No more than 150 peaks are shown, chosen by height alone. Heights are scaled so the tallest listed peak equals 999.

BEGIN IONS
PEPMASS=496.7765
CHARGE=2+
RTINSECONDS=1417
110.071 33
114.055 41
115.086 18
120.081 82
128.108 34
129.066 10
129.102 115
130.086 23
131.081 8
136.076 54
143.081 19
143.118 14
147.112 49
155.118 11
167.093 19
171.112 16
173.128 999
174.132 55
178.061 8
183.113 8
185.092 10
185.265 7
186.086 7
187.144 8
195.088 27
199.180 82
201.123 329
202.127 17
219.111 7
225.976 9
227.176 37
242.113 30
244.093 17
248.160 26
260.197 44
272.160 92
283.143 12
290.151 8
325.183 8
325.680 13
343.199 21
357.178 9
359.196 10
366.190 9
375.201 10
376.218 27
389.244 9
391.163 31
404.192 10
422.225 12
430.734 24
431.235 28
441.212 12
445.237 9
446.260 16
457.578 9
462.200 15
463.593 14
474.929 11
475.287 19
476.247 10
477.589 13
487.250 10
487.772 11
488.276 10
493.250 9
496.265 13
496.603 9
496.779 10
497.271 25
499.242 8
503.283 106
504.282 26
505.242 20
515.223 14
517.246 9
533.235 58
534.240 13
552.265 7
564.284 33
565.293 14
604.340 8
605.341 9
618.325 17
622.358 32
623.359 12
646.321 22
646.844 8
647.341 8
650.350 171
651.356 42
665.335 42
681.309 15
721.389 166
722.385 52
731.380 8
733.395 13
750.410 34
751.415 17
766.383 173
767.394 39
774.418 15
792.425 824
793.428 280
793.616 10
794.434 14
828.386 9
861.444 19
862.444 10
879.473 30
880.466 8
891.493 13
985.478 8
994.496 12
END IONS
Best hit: TVAAFGGEIK
Assignment confidence: high, 99%
Explained intensity: 70%
Bond coverage: 9 of 9
Precursor neutral mass: 991.538 Da
Stretches of unproven order: none
Marked peaks: AA-CO internal at 115.086, Imm-F at 120.081, y(1)-H2O at 129.102, y(1)-NH3 at 130.086, AA internal at 143.081, VA-CO internal at 143.118, y(1) at 147.112, VA internal at 171.112, a(2) at 173.128, a(2) 13C at 174.132, b(2)-H2O at 183.113, b(2) at 201.123, b(2) 13C at 202.127, AF internal at 219.111, GGE internal at 244.093, y(2) at 260.197, b(3) at 272.160, AAF internal at 290.151, b(4)-H2O at 325.183, y(6)²⁺ at 325.680, b(4) at 343.199, GGEI internal at 357.178, y(3) at 389.244, FGGE internal at 391.163, y(4) at 446.260, precursor-H2O²⁺ at 487.772, precursor-H2O²⁺ 13C at 488.276, y(5) at 503.283, y(5) 13C at 504.282, y(6) at 650.350, y(6) 13C at 651.356, y(7) at 721.389, y(8)-H2O at 774.418, y(8) at 792.425, y(8) 13C at 793.428, y(8) 13C2 at 794.434, y(9) at 891.493

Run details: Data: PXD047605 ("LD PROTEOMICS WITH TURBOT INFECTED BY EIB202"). Sample source (organism): Scophthalmus maximus. Recorded for this sample: material: liver lipid droplets; time: 48 hours post-injection; treatment: PBS injection (control). Digestion of the proteins employed trypsin. MS instrument: Q Exactive HF | fragmentation: HCD.